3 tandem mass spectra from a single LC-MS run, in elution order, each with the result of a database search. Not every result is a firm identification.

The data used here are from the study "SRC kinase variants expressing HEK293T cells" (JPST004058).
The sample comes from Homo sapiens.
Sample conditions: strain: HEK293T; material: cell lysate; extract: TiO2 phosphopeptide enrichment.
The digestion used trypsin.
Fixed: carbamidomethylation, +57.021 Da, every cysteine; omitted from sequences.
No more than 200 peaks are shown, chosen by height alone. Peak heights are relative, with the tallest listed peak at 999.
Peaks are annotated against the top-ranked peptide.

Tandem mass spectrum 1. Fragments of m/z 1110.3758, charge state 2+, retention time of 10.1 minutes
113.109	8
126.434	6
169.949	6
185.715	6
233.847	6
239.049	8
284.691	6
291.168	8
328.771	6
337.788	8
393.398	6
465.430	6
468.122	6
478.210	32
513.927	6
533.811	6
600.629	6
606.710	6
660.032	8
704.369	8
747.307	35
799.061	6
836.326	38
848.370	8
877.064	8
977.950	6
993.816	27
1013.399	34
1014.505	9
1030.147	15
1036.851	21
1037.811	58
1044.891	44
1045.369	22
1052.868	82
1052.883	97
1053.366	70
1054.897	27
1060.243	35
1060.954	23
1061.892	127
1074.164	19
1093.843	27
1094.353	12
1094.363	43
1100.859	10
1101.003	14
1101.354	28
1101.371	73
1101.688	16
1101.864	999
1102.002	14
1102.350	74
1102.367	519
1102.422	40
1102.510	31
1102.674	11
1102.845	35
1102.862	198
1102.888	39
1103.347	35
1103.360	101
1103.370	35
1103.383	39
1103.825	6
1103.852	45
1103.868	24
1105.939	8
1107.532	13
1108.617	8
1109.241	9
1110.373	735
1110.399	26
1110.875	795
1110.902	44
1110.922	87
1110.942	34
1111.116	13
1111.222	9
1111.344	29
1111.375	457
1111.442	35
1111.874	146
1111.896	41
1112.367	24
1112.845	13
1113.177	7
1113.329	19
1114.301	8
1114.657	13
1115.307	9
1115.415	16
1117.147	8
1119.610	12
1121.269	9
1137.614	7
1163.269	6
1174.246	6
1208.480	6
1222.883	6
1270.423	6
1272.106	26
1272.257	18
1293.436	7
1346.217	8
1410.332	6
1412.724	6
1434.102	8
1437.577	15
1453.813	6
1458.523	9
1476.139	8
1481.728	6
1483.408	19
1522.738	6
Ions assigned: 478.210 y4 | 836.326 y7 | 993.816 b16²⁺ | 1037.811 y17-NH3²⁺ | 1101.371 precursor-H2O²⁺ | 1101.864 precursor-NH3²⁺ | 1110.373 precursor²⁺ | 1102.367 precursor-NH3²⁺ 13C | 1110.875 precursor²⁺ 13C
Suggested sequence: QNGS(ph)NDSDRYS(ph)DNEEDSK 15%; or QNGSNDSDRY(ph)S(ph)DNEEDSK 15%; or QNGS(ph)NDSDRY(ph)SDNEEDSK 5%; or QNGSNDS(ph)DRY(ph)SDNEEDSK 5%; or another sequence or form 60%

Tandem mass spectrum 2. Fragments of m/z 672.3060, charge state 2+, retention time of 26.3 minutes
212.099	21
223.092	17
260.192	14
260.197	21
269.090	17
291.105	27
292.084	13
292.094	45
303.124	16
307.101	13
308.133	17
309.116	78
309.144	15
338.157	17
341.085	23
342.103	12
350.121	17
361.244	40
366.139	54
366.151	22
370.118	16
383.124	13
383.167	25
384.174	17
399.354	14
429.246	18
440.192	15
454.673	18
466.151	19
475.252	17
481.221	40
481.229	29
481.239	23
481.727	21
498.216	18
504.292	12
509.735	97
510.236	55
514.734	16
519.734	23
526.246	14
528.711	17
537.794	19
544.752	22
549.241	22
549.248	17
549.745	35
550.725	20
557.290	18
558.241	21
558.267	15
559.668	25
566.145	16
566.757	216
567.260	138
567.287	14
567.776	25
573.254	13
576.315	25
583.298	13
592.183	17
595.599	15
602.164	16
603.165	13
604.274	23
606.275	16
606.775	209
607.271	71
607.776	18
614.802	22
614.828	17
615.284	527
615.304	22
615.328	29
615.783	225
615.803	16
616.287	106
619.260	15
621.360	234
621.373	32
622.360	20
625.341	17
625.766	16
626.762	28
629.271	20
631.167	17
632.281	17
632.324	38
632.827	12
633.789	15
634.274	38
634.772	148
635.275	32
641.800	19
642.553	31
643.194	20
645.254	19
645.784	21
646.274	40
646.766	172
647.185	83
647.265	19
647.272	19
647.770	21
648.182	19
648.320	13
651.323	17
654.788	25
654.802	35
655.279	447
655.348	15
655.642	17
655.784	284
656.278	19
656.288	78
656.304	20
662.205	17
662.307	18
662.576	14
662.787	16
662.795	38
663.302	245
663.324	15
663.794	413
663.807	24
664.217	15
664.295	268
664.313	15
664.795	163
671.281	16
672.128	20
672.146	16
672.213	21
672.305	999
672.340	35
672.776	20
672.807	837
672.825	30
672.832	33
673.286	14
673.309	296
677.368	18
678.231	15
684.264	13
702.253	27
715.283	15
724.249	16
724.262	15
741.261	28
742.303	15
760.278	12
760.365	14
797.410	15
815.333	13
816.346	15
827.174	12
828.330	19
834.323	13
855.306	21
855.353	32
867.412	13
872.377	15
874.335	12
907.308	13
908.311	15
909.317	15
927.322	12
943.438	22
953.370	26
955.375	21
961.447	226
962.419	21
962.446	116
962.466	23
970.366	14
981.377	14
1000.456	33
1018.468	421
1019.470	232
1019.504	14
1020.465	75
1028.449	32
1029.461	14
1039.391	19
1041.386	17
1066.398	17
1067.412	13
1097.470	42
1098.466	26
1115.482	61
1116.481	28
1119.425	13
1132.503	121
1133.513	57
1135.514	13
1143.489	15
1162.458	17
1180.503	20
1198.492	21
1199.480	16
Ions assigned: 260.197 y2 | 361.244 y3 | 621.360 y5 | 961.447 y7 | 481.229 y7²⁺ | 1018.468 y8 | 509.735 y8²⁺ | 1132.503 y9 | 566.757 y9²⁺ | 615.284 y10²⁺ | 383.167 b4 | 943.438 y7-H2O | 1000.456 y8-H2O | 1115.482 y9-NH3 | 558.241 y9-NH3²⁺ | 606.275 y10-H2O²⁺ | 606.775 y10-NH3²⁺ | 308.133 b3-H2O | 309.116 b3-NH3 | 366.139 b4-NH3 | 1066.398 b9-H2O | 663.302 precursor-H2O²⁺ | 663.794 precursor-NH3²⁺ | 672.305 precursor²⁺ | 475.252 PYTL internal | 702.253 PY(ph)PYT internal | 815.333 PY(ph)PYTL internal | 481.727 y7²⁺ 13C | 510.236 y8²⁺ 13C | 567.260 y9²⁺ 13C | 607.271 y10-NH3²⁺ 13C | 607.776 y10-NH3²⁺ 13C2 | 615.783 y10²⁺ 13C | 616.287 y10²⁺ 13C2 | 622.360 y5 13C | 663.807 precursor-H2O²⁺ 13C | 664.295 precursor-NH3²⁺ 13C | 664.313 precursor-H2O²⁺ 13C2 | 664.795 precursor-NH3²⁺ 13C2 | 672.807 precursor²⁺ 13C | 962.446 y7 13C | 1019.470 y8 13C | 1020.465 y8 13C2 | 1116.481 y9-NH3 13C | 1133.513 y9 13C
Suggested sequence: NPNGPY(ph)PYTLK 98%
Calculated mass: 1342.5959 Da; Intensity explained: 60%; Bonds covered: 7 of 10; From protein: Heterogeneous nuclear ribonucleoprotein L (HNRNPL, P14866); Protein positions: 569-579

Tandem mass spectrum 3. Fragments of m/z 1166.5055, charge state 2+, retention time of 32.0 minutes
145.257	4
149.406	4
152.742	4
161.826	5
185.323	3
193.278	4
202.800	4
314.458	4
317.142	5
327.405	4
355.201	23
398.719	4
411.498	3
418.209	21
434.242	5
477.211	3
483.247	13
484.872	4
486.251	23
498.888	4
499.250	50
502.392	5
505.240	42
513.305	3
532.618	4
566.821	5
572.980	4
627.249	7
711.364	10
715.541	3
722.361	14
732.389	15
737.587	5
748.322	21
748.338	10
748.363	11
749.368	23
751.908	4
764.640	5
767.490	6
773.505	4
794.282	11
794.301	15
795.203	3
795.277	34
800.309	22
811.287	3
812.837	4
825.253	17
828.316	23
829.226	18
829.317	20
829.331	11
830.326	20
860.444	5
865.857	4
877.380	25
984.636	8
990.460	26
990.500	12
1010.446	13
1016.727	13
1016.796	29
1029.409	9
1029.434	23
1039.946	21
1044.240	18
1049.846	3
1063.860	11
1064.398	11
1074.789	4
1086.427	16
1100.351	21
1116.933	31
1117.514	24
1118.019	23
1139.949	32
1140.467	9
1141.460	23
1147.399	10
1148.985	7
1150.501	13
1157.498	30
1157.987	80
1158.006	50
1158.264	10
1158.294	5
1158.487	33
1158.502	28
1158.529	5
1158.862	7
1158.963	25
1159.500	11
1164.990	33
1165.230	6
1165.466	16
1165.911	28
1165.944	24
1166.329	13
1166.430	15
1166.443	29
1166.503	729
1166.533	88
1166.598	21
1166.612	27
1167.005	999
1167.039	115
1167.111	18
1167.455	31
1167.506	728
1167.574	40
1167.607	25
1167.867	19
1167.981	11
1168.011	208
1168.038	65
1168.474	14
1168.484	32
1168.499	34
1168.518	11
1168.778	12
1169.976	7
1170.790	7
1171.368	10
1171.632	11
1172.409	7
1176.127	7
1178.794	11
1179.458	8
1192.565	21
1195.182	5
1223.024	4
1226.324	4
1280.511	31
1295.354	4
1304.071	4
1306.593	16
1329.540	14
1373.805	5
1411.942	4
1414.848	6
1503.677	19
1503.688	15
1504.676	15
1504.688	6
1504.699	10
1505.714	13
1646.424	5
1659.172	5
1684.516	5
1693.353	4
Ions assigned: 418.209 y3 | 505.240 y4 | 748.322 y6 | 877.380 y7 | 990.460 y8 | 1503.688 y13 | 499.250 b4 | 829.331 b6 | 1029.434 y17-H2O²⁺ | 1117.514 precursor-H3PO4²⁺ | 1157.498 precursor-H2O²⁺ | 1157.987 precursor-NH3²⁺ | 1166.503 precursor²⁺ | 1118.019 precursor-H3PO4²⁺ 13C | 1158.006 precursor-H2O²⁺ 13C | 1504.688 y13 13C | 1504.699 y13 13C | 1505.714 y13 13C2
Suggested sequence: QQIESY(ph)PTDSILEDQSDQR 60%; or QQIES(ph)YPTDSILEDQSDQR 30%
From protein: SWI/SNF-related matrix-associated actin-dependent regulator of chromatin subfamily B member 1 (SMARCB1, Q12824); Protein positions: 243-261